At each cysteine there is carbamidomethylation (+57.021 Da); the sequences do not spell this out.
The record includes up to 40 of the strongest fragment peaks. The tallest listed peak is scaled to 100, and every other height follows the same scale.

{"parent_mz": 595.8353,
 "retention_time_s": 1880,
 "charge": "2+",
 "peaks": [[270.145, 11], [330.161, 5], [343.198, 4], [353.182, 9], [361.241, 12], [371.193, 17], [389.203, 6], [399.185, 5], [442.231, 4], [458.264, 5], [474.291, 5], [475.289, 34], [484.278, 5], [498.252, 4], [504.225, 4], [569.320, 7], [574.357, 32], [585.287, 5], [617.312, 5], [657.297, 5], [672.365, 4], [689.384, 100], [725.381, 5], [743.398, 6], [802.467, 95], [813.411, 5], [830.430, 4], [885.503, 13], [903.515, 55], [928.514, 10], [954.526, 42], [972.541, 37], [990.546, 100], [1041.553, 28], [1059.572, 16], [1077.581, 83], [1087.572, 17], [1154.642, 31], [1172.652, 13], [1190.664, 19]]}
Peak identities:
y3+: 361.241
y4+: 475.289
y5+: 574.357
y6+: 689.384
y7+: 802.467
y8+: 903.515
y9+: 990.546
y10+: 1077.581
b4+: 389.203
b6+: 617.312
b8+: 830.430
y4-NH3+: 458.264
y8-H2O+: 885.503
y9-H2O+: 972.541
y10-H2O+: 1059.572
b3-H2O+: 270.145
b4-H2O+: 371.193
b5-H2O+: 484.278
parent+: 1190.664
LDVN internal: 442.231
Putative peptide: LSSTLDVNITK [0.99]
Modifications: none
Elemental formula: C51H91N13O19
Monoisotopic mass: 1189.6554 Da
Intensity explained: 75%
Bond coverage: 8 of 10
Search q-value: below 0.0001
Observed mass: 1189.656 Da

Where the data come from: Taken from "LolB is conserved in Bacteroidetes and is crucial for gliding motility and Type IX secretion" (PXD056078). The biological material was derived from Flavobacterium johnsoniae. The proteins were cleaved with trypsin. Data were collected on timsTOF Pro.